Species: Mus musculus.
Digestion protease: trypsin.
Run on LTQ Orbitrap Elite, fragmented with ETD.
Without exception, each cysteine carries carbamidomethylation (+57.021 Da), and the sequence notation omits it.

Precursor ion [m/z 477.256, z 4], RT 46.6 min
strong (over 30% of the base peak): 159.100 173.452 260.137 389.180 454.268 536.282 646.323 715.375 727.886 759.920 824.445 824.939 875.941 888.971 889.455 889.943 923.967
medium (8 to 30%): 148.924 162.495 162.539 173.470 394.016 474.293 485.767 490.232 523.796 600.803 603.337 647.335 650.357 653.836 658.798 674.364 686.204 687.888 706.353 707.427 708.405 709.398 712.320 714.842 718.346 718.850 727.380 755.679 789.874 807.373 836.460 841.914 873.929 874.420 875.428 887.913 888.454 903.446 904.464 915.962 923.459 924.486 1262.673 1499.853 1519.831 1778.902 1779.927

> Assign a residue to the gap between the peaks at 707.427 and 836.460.
The gap is 129.033, which matches glutamate (E), residue mass 129.043.

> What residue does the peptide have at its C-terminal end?
Lysine, written K.

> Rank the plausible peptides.
IPPERPETLPNRTEEK, probability 0.99

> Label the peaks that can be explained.
759.920 is c13²⁺; 888.971 is c15²⁺; 727.886 is z12²⁺+i; 646.323 is z5; 454.268 is c4; 824.445 is c14²⁺; 389.180 is z3; 260.137 is z2; 536.282 is z9²⁺; 727.380 is z12²⁺; 490.232 is z4; 709.398 is c12²⁺; 836.460 is c7; 647.335 is z5+H; 485.767 is z8²⁺; 707.427 is c6; 600.803 is z10²⁺

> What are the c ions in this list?
c4, c6, c7, c12, c13, c14 and c15.